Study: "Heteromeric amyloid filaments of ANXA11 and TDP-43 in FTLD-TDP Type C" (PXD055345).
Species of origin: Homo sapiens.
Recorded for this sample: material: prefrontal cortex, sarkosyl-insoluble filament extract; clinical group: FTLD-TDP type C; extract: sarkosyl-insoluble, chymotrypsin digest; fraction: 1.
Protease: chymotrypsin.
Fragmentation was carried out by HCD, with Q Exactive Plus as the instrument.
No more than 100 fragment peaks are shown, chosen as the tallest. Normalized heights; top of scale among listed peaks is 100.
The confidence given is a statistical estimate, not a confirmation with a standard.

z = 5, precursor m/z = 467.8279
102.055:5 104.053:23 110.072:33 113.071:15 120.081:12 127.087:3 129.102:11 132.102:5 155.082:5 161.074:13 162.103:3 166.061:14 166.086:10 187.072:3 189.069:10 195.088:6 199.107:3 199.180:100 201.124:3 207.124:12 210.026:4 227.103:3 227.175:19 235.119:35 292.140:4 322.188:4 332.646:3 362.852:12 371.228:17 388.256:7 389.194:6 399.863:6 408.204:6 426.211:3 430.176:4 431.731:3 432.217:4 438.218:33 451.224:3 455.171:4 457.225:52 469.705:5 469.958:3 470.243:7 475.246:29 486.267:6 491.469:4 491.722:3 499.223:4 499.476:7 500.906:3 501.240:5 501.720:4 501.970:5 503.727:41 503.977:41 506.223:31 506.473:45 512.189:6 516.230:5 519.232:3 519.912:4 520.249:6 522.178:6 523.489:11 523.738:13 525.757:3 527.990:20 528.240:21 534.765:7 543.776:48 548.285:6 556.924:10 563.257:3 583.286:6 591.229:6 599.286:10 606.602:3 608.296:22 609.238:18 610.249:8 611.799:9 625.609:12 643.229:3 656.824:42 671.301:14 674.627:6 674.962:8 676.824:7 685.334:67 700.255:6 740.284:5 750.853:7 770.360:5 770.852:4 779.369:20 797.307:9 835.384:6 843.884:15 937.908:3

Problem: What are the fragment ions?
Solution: 166.086 y1 +F, 322.188 y2 +R, 548.285 y4 +PE, 431.731 y7²⁺ +SAR, 475.246 y8²⁺ +S, 543.776 y9²⁺ +H, 362.852 y9³⁺, 608.296 y10²⁺ +E, 656.824 y11²⁺ +P, 438.218 y11³⁺, 685.334 y12²⁺ +G, 457.225 y12³⁺, 750.853 y13²⁺ +M, 500.906 y13³⁺, 779.369 y14²⁺ +G, 519.912 y14³⁺, 843.884 y15²⁺ +E, 606.602 y16³⁺ +M, 937.908 y17²⁺ +G, 625.609 y17³⁺, 671.301 y18³⁺ +H, 227.175 b2 +LL, 534.765 y9-H2O²⁺, 599.286 y10-H2O²⁺, 676.824 y12-NH3²⁺, 770.360 y14-H2O²⁺, 770.852 y14-NH3²⁺, 199.180 a2, 127.087 internal GP-CO, 155.082 internal GP, 161.074 internal GM-CO, 187.072 internal EG, 189.069 internal GM, 195.088 internal HG, 199.107 internal PE-CO, 207.124 internal PH-CO, 227.103 internal PE, 235.119 internal PH, 292.140 internal PHG, 455.171 internal HGME, 102.055 imm. E, 104.053 imm. M, 110.072 imm. H, 120.081 imm. F, 501.240 y13³⁺ isotope, 520.249 y14³⁺ isotope

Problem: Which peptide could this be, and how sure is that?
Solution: LLPHGMEGMGPEHSSARPERF
Certainty: 99%

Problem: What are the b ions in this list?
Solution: b2.